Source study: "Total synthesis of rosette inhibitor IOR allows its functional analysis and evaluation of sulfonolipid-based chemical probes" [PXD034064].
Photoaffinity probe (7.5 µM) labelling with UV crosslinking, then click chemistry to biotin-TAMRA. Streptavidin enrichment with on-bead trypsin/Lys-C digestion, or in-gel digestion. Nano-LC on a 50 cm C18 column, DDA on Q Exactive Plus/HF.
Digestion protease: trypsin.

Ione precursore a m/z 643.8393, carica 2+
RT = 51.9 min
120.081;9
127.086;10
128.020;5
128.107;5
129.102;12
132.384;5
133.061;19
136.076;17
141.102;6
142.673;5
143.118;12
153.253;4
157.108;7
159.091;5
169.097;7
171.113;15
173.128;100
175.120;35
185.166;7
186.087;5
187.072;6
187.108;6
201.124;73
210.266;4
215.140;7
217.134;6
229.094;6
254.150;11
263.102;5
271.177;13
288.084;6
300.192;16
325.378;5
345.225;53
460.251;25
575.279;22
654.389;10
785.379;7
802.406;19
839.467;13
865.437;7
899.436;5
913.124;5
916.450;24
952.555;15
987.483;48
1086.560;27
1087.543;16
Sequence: SIVANNIDDGLR
Probability: 99%
Mods: none
Elemental formula: C53H91N17O20
Theoretical neutral mass: 1285.6626 Da
Precursor error: +1.1 ppm
Share of listed intensity explained: 68%
Protein: SAM-dependent MTase RsmB/NOP-type domain-containing protein (PTSG_02162, F2U1D9)
Location: 580-591
Species: Salpingoeca rosetta
Fragment ions: int. VA-CO = 143.12, y1-H2O = 157.11, int. VA = 171.11, a2 = 173.13, y1 = 175.12, int. AN = 186.09, b2 = 201.12, int. NN = 229.09, y2-NH3 = 271.18, int. DDG = 288.08, b3 = 300.19, y3 = 345.23, y4 = 460.25, y5 = 575.28, y7-NH3 = 785.38, y7 = 802.41, y8 = 916.45, y9 = 987.48, y10 = 1086.56